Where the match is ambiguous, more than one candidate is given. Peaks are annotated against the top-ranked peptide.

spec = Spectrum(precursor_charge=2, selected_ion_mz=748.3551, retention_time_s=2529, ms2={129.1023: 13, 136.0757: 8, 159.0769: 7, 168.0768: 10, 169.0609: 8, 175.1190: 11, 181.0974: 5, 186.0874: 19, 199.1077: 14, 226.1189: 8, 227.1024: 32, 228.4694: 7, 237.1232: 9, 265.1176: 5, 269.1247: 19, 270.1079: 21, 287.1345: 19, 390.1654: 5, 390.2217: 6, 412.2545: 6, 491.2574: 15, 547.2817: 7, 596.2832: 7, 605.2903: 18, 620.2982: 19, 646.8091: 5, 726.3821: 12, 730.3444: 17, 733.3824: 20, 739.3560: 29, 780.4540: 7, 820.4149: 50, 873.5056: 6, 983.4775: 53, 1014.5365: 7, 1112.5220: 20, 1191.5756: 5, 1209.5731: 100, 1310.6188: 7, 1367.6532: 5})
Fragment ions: y11 at 1209.57; y9 at 983.48; y8 at 820.41; int(PE) at 227.10; p-H2O²⁺ at 739.36; b3-NH3 at 270.11; y7 at 733.38; y10 at 1112.52; b3 at 287.13; y6 at 620.30; b2 at 186.09; b3-H2O at 269.12; y11²⁺ at 605.29; y5 at 491.26; int(TP) at 199.11; y1 at 175.12; b2-H2O at 168.08; b2-NH3 at 169.06; immonium Y at 136.08; int(GT) at 159.08; y11-H2O²⁺ at 596.28; y12 at 1310.62; y12-H2O²⁺ at 646.81; y13 at 1367.65; int(TP-H2O) at 181.10; int(PEY) at 390.17
Best candidate: QGTPEYSLETSAGR - confident
Chemical formula: C62H98N18O25; Intensity explained: 82%; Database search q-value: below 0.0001; Measured neutral mass: 1494.696 Da; Stretches of unproven order: T10-G13

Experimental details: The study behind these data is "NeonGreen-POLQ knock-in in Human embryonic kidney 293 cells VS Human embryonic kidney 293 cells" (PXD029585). This one is from Homo sapiens. Conditions of this sample: strain: HEK-293T; material: nuclear extract; extract: mNeonGreen-Trap immunoprecipitation. Proteins were subjected to digestion with trypsin. Instrument used: Orbitrap Exploris 480. Fragmentation used: HCD.